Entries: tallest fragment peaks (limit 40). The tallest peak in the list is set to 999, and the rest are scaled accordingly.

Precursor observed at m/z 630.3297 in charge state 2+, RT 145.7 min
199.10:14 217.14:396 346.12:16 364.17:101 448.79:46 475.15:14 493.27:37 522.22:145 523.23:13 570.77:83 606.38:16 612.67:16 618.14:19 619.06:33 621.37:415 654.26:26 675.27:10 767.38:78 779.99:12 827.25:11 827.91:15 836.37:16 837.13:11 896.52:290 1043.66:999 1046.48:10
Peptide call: [TMT6plex]-GFGYIEFPT
Reliability: very high, 99%
Close rivals: none
Precursor mass error: +0.9 ppm
Explained intensity: 82%
Backbone bonds with an ion: 4 of 8
Protein: Nucleolin S homeolog (PAPYR_8034, A0ABQ8UBH7)
Protein positions: 399-407
Taxon: Paratrimastix pyriformis
Measured neutral mass: 1258.645 Da
Specificity: one end was not made by the enzyme
Ions assigned:
mz,ion
1043.66,b(7)
621.37,prec-H2O²⁺
217.14,y(2)
896.52,b(6)
364.17,y(3)
767.38,b(5)
493.27,y(4)
654.26,b(4)

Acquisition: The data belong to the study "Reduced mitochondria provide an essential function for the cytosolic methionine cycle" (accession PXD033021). Biological source: Paratrimastix pyriformis. The enzyme used for digestion was trypsin. The peptide ions were fragmented by CID; the mass spectrometer was Orbitrap Fusion. Fragment m/z values are accurate only to about 0.5.